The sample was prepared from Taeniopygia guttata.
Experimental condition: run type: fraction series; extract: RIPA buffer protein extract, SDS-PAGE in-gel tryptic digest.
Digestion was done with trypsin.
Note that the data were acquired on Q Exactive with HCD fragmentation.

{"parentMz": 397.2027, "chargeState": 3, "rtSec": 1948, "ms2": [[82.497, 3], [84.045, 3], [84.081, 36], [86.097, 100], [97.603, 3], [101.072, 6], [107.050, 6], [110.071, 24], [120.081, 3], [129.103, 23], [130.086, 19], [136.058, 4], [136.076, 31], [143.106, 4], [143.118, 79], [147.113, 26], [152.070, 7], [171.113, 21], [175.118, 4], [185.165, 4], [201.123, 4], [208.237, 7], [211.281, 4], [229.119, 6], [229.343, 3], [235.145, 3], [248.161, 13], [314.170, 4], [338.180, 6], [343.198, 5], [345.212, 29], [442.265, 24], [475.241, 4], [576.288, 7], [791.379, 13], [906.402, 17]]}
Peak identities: y1 +R = 175.12 | y2 +Y = 338.18 | y3 +H = 475.24 | y4 +T = 576.29 | y6 +SQ = 791.38 | y7 +D = 906.40 | b2 +AV = 171.11 | a2 = 143.12 | int(ID-CO) = 201.12 | int(ID) = 229.12 | imm Q-NH3 = 84.05 | imm L/I = 86.10 | imm Q = 101.07 | imm H = 110.07 | imm Y = 136.08
Peptide call: AVIDSQTHYR
Confidence: almost certain
Mass error: -2.1 ppm | Bond coverage: 7 of 9 | Observed mass: 1188.586 Da